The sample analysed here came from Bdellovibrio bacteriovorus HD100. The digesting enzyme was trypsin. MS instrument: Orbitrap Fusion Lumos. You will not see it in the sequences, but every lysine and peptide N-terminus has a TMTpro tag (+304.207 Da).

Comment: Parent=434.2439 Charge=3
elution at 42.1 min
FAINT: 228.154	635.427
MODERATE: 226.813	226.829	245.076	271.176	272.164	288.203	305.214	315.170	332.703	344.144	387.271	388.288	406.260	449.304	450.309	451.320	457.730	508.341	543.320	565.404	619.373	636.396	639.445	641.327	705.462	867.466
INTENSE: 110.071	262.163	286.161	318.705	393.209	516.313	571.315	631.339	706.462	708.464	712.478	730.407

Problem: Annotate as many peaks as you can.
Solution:
288.203,y(2)
387.271,y(3)
516.313,y(4)
631.339,y(5)
730.407,y(6)
867.466,y(7)
571.315,b(2)
286.161,b(2)++
393.209,b(4)++
457.730,b(5)++
271.176,y(2)-NH3
406.260,a(1)
543.320,a(2)
245.076,internal DE
344.144,internal VDE
110.071,imm H
305.214,whole tag

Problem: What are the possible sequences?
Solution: EHVDEVLR (very strong, 99%)

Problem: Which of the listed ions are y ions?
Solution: y2, y3, y4, y5, y6 and y7.

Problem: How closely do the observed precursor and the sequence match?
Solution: The calculated m/z comes out at 434.2442, for an error of -0.7 ppm.

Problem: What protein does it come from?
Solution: Integral membrane bound transporter domain-containing protein (Bd2856, Q6MJC5), residues 5 to 12.

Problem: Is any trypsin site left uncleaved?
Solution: There are none.